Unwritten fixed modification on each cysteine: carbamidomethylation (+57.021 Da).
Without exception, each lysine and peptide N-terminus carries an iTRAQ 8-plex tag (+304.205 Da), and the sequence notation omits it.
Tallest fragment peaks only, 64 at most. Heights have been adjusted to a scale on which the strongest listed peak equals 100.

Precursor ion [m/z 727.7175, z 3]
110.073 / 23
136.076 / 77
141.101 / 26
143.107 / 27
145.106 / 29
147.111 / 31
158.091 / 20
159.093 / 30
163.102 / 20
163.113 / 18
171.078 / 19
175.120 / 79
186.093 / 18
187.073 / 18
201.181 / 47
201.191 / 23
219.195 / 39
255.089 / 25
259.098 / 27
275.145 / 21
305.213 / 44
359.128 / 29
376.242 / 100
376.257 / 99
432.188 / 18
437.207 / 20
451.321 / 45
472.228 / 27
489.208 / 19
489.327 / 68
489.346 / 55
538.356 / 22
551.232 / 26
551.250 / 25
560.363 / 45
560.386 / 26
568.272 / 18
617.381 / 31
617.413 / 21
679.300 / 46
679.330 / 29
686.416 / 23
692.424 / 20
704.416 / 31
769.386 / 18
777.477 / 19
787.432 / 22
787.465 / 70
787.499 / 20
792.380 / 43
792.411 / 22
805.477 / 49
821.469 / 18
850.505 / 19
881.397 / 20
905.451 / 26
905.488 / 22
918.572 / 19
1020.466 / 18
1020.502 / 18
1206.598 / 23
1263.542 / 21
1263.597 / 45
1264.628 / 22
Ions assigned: 376.257 is b1 | 175.120 is y1 | 787.465 is b6-H2O | 489.327 is b2 | 805.477 is b6 | 679.300 is y5 | 1263.597 is y11 | 560.363 is b3 | 305.213 is intact tag | 792.380 is y6 | 704.416 is b5 | 617.381 is b4 | 551.250 is y4 | 686.416 is b5-H2O | 905.488 is y7 | 158.091 is y1-NH3 | 437.207 is y3 | 777.477 is a6 | 918.572 is b7 | 1020.502 is y8
Likeliest peptide: ALAGSTIGGEDLLQNMMR
ID confidence: 0.99
Calculated mass: 2180.1236 Da; Mass error: +3.2 ppm; Matched intensity: 40%; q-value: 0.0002; Observed mass: 2180.131 Da; Stretches of unproven order: G8-E10

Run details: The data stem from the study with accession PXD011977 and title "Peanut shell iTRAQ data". The sample derives from Arachis hypogaea. Sample conditions: run type: fraction series; material: shell; extract: high-pH reversed-phase peptide fraction; itraq channels: mixed treatment conditions. Enzymatic digestion was performed using trypsin. The instrument was TripleTOF 5600.